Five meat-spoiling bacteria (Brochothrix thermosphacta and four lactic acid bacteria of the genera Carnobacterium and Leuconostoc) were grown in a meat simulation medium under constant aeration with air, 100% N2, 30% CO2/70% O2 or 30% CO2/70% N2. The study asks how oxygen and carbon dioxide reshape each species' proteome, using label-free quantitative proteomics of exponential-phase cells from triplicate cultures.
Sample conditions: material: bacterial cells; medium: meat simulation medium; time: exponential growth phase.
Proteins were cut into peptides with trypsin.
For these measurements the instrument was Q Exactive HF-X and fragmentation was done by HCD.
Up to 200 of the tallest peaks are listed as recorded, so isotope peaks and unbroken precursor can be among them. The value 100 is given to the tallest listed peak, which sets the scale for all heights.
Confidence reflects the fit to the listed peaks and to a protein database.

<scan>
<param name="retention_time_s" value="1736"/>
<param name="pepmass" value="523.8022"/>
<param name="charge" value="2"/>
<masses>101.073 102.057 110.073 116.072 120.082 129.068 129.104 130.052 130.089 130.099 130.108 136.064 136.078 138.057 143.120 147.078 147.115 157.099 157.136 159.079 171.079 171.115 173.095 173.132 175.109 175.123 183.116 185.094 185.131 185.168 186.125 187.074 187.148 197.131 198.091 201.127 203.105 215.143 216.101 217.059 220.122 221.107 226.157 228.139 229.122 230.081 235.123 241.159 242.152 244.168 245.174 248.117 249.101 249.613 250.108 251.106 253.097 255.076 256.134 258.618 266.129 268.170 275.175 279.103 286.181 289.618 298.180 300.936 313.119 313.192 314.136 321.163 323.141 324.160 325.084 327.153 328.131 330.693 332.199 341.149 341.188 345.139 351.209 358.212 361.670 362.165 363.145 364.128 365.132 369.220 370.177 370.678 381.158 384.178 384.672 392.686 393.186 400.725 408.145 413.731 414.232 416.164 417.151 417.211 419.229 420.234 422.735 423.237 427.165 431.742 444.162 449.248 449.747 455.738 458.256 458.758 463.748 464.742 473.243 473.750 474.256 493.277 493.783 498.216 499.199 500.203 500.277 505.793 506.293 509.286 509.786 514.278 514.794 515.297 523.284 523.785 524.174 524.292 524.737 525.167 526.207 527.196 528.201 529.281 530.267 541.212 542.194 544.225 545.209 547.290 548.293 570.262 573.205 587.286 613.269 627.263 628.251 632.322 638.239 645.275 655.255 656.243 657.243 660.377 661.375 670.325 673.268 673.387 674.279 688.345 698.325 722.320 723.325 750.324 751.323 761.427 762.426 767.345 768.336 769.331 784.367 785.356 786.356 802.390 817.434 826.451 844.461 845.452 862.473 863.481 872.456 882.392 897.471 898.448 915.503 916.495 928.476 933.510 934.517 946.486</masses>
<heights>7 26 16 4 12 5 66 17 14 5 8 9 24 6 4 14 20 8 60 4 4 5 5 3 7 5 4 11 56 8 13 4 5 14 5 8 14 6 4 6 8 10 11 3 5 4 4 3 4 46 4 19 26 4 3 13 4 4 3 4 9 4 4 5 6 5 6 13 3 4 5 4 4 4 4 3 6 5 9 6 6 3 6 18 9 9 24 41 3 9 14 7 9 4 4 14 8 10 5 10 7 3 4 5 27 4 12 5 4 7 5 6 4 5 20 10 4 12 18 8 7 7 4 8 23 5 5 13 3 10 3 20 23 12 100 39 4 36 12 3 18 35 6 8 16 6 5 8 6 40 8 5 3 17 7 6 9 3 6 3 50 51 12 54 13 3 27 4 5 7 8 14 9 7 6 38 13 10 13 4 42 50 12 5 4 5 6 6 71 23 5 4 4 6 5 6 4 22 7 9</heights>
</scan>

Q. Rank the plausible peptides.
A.
  LATTIQSGGAK (confidence 0.99)

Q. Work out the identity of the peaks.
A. 147.115 [y1]; 275.175 [y3]; 332.199 [y4]; 419.229 [y5]; 547.290 [y6]; 660.377 [y7]; 330.693 [y7(2+)]; 761.427 [y8]; 862.473 [y9]; 431.742 [y9(2+)]; 933.510 [y10]; 185.131 [b2]; 286.181 [b3]; 129.104 [y1-18]; 130.089 [y1-17]; 201.127 [y2-17]; 529.281 [y6-18]; 530.267 [y6-17]; 844.461 [y9-18]; 845.452 [y9-17]; 422.735 [y9-18(2+)]; 915.503 [y10-18]; 916.495 [y10-17]; 458.256 [y10-18(2+)]; 268.170 [b3-18]; 369.220 [b4-18]; 157.136 [a2]; 514.794 [p-18(2+)]; 101.073 [imm. Q]; 420.234 [y5 13C]; 423.237 [y9-18(2+) 13C]; 458.758 [y10-18(2+) 13C]; 515.297 [p-18(2+) 13C]; 548.293 [y6 13C]; 661.375 [y7 13C]; 762.426 [y8 13C]; 863.481 [y9 13C]; 934.517 [y10 13C]

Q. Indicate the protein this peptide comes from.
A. NADH-dependent flavin oxidoreductase (KII88_00610, A0AB35FWR2, Leuconostoc gelidum), residues 90 to 100.

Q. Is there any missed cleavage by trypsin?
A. No site was missed.

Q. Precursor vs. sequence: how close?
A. The deviation from the calculated m/z of 523.7957 is +12.5 ppm.